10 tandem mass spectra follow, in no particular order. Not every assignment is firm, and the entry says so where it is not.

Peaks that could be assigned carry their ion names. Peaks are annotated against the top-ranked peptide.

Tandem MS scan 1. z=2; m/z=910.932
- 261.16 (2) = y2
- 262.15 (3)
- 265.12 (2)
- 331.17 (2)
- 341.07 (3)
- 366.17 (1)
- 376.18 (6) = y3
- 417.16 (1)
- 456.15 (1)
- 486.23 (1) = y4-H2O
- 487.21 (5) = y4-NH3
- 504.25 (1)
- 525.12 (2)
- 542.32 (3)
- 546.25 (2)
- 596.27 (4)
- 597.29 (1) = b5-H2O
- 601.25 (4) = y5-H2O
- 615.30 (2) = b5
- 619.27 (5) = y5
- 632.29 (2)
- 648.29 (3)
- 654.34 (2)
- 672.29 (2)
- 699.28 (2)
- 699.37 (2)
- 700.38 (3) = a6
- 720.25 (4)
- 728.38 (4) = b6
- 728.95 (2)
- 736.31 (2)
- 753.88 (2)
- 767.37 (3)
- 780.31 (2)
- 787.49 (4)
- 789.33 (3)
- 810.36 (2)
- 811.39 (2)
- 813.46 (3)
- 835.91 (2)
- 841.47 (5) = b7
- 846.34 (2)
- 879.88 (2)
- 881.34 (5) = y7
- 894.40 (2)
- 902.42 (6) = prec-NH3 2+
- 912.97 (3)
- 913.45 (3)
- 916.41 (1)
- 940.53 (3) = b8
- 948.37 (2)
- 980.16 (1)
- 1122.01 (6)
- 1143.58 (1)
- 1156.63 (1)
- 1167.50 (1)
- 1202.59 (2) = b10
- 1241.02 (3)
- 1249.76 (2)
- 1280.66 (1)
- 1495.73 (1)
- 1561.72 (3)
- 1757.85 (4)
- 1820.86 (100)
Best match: KLEDEILVM(ox)DDQN(deam)NK
Estimated probability: 55%
Next best: KLEDEILVM(ox)DDQNN(deam)K (confidence 35%)
The doubt is over which residue is modified.
Source protein: Myosin-11 (MYH11, P35749)
Residues: 982-996
Observed mass: 1819.849 Da

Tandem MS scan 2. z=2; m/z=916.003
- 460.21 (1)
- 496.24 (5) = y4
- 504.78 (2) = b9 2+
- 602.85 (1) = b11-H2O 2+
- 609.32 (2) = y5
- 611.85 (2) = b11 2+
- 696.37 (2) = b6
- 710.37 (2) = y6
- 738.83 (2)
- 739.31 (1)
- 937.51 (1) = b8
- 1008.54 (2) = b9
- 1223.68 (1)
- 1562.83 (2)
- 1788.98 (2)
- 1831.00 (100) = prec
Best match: LRPEEALQALTIYEGK
Estimated probability: 90%
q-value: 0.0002
Source protein: Cytoplasmic dynein 1 heavy chain 1 (DYNC1H1, Q14204)
Residues: 1271-1286
Observed mass: 1829.991 Da
Order taken from the database: L1-A6, L7-Q8, Y13-K16

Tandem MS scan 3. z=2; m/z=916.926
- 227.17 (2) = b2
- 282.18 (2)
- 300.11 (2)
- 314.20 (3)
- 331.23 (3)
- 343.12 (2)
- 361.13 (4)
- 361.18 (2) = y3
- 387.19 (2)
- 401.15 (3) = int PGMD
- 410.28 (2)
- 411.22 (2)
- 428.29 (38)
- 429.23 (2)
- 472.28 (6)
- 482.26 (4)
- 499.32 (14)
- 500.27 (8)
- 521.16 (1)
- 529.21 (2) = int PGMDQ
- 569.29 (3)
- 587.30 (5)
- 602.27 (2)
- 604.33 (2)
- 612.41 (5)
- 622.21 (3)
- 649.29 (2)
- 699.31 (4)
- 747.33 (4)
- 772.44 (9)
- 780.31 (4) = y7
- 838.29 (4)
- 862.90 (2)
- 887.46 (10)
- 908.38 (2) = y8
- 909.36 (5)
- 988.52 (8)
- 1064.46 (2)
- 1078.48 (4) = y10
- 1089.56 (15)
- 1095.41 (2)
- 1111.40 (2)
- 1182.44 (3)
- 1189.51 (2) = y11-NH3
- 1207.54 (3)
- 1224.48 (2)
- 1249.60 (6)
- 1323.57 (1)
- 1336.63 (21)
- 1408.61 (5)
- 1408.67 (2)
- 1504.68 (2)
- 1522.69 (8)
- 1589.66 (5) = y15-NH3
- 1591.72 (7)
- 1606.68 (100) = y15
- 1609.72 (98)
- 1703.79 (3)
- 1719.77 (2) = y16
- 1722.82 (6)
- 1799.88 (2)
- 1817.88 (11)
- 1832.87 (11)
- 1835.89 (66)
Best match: IIPGMDQGLQGAC(cam)MGER
Estimated probability: 45%
Observed mass: 1831.837 Da

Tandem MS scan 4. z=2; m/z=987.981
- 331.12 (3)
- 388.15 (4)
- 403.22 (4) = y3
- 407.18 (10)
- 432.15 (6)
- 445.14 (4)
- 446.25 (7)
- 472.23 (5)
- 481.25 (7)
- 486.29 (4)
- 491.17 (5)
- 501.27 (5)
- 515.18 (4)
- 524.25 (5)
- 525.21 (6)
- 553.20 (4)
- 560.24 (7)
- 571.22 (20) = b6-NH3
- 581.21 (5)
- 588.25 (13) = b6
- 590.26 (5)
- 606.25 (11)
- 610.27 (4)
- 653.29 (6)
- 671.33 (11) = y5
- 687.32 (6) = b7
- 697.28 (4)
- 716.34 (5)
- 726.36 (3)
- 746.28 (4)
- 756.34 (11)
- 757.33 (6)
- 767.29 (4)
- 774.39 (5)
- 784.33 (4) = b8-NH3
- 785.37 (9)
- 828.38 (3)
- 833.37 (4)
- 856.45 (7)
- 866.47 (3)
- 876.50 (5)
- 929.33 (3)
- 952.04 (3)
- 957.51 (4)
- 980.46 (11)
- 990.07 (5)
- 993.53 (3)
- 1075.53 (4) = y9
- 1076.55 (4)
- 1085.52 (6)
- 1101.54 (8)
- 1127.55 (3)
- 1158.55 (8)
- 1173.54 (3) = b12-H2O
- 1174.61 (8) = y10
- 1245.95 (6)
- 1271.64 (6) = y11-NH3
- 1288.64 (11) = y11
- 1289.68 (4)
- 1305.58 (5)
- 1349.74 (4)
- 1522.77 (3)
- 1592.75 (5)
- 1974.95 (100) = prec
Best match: VGGNMEVNVYGAIMHEVR
Estimated probability: 90%
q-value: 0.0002
Source protein: von Willebrand factor (VWF, P04275)
Residues: 2034-2051
Observed mass: 1973.947 Da
Order taken from the database: V1-E6, Y10-I13, M14-H15, E16-R18

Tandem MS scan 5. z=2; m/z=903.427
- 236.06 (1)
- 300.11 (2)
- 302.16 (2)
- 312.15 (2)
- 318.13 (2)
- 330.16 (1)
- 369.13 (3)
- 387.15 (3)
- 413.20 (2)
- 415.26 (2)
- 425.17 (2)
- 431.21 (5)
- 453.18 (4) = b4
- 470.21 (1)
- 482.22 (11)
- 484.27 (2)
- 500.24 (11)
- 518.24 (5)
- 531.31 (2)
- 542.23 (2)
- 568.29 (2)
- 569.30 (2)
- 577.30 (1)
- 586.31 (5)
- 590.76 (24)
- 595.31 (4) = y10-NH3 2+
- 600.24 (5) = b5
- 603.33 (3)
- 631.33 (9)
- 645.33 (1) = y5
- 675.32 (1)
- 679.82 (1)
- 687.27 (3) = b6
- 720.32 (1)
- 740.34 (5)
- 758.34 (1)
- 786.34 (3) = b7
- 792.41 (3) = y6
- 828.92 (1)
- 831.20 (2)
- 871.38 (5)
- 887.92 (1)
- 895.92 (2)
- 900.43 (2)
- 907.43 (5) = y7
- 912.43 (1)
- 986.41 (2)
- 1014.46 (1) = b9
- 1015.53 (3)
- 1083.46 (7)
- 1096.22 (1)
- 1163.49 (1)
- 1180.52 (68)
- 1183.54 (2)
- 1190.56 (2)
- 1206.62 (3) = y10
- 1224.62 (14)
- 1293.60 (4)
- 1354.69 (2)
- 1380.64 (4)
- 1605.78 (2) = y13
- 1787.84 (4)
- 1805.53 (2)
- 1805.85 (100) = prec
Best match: AEDHFSVIDFNQ(deam)NIR
Estimated probability: 40%
Next best: AEDHFSVIDFN(deam)QNIR (confidence 30%); AEDHFSVIDFNQN(deam)IR (confidence 15%)
The doubt is over which residue is modified.
Source protein: Inter-alpha-trypsin inhibitor heavy chain H2 (ITIH2, P19823)
Residues: 342-356
Observed mass: 1804.839 Da

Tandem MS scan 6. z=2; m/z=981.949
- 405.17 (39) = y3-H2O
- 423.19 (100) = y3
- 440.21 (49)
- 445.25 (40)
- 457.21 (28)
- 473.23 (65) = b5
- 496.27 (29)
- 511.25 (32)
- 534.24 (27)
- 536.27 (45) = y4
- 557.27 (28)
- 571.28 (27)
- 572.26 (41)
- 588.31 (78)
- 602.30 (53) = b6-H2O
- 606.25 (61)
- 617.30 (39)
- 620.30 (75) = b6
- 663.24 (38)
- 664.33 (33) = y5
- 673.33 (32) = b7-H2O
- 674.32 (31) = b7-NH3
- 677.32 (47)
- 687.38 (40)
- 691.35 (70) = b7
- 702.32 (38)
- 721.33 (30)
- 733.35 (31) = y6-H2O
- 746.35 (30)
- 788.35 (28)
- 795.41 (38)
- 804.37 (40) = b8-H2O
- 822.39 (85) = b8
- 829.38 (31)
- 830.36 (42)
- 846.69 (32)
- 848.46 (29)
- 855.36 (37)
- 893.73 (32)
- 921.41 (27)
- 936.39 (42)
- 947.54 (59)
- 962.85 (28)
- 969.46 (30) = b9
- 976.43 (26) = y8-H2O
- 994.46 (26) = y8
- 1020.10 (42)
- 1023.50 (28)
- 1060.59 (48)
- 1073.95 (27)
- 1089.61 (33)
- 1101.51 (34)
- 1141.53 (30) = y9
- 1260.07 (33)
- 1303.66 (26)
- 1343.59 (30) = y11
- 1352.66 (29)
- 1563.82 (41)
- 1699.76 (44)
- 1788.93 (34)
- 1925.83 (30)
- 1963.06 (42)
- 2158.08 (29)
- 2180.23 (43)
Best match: ATSNVFAMFDQSQIQEF
Estimated probability: 99%
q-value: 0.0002
Observed mass: 1961.883 Da
Order taken from the database: A1-V5, D10-S12, Q15-F17

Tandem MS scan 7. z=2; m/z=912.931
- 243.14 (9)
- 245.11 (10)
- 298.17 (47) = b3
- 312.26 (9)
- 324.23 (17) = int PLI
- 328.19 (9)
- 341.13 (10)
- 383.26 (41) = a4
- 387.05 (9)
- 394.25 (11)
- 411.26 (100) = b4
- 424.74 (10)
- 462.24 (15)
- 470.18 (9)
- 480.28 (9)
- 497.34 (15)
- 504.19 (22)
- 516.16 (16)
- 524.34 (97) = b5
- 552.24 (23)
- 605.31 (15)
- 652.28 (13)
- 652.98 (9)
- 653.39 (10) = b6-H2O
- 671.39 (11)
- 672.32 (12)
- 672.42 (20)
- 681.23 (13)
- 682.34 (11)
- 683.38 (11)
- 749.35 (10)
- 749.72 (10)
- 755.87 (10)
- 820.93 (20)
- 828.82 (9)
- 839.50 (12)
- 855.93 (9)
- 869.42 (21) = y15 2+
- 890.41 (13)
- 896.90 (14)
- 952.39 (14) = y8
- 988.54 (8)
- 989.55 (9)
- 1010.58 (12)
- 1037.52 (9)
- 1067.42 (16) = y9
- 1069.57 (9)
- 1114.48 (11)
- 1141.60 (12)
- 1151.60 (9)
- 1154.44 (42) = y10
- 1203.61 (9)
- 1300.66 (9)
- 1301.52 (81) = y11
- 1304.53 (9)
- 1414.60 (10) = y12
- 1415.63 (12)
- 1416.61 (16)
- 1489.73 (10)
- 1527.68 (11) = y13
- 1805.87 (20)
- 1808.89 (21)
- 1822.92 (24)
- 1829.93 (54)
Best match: SPLIIFSDC(cam)DMNN(deam)AVK
Estimated probability: 40%
Next best: SPLIIFSDC(cam)DMN(deam)NAVK (confidence 40%)
The doubt is over which residue is modified.
Source protein: 4-trimethylaminobutyraldehyde dehydrogenase (ALDH9A1, P49189)
Residues: 259-274
Observed mass: 1823.847 Da

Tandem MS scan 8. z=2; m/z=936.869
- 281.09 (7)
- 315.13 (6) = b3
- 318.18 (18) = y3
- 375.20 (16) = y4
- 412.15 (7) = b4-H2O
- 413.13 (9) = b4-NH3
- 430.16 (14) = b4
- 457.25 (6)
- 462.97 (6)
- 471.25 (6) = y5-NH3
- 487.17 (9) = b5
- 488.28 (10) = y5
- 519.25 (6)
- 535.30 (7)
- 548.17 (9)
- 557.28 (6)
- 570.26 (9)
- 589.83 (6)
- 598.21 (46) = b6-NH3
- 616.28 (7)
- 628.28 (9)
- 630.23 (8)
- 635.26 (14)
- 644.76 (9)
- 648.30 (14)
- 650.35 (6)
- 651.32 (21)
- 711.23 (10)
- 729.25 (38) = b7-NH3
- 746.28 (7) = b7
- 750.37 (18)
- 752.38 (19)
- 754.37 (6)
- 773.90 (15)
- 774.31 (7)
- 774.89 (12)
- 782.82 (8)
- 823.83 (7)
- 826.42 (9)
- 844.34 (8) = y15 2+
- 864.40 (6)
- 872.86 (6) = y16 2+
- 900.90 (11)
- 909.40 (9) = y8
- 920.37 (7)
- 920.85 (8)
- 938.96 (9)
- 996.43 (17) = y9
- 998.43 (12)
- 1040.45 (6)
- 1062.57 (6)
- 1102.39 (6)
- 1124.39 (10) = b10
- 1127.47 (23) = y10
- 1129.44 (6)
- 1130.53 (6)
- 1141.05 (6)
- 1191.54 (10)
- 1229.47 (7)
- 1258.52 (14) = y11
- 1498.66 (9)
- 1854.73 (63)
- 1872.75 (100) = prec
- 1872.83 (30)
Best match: QGEN(deam)GQMMSC(cam)TC(cam)LGNGK
Estimated probability: 98%
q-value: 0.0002
Source protein: Fibronectin (FN1, P02751)
Residues: 2358-2374
Observed mass: 1871.723 Da
Order taken from the database: T11-C12, N15-K17

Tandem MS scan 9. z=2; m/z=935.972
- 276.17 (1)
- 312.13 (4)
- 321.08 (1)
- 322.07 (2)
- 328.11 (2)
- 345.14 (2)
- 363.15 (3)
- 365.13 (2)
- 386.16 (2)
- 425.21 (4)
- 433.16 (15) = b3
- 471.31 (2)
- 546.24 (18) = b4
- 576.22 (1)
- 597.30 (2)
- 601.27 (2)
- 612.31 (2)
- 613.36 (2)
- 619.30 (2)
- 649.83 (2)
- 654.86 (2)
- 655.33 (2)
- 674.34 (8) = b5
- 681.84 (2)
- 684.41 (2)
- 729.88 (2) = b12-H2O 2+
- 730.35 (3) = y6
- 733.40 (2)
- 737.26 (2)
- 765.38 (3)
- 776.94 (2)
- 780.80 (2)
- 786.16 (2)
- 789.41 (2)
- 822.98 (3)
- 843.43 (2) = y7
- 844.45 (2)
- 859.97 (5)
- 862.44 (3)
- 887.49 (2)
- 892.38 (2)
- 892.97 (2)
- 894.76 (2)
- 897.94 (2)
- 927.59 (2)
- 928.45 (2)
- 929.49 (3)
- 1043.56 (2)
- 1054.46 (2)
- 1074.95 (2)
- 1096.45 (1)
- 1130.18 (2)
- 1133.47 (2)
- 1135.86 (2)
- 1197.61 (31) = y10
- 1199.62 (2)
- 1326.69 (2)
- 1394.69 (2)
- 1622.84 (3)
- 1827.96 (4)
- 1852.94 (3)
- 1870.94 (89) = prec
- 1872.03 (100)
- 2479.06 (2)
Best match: C(cys)PLLKPWALTFSYGR
Estimated probability: 35%
Observed mass: 1869.929 Da

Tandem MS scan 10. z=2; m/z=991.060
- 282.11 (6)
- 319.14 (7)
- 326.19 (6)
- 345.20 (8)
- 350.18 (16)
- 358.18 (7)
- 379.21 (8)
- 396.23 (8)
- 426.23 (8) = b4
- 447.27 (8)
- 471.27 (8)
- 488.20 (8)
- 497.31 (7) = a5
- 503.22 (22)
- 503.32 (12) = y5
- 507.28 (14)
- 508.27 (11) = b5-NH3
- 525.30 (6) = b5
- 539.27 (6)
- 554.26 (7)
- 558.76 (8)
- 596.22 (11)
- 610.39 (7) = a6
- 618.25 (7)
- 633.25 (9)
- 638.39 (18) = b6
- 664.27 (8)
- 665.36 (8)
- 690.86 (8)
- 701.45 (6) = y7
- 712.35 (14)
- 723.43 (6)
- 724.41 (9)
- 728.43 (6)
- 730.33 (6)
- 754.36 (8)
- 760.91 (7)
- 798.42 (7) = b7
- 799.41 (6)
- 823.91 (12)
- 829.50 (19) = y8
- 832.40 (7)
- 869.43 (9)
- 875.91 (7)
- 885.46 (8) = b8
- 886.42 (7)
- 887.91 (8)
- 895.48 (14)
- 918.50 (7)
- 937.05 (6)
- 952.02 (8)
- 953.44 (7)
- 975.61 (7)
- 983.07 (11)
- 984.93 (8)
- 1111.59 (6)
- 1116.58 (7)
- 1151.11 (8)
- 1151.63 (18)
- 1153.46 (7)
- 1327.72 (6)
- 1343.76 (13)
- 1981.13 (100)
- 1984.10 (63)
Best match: TPLNVLC(cam)SPGIQVVSVGIK
Estimated probability: 90%
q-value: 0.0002
Source protein: Collagen alpha-1(VI) chain (COL6A1, P12109)
Residues: 739-757
Observed mass: 1980.105 Da
Order taken from the database: T1-N4, P9-I11, S15-K19

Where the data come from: The material is from Homo sapiens. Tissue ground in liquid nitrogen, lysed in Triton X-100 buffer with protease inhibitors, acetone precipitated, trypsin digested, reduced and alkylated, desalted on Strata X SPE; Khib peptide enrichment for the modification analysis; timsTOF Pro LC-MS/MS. Digested with trypsin. Which instrument? timsTOF Pro. Fragments with a clear isotope pattern were recalculated as singly charged ions.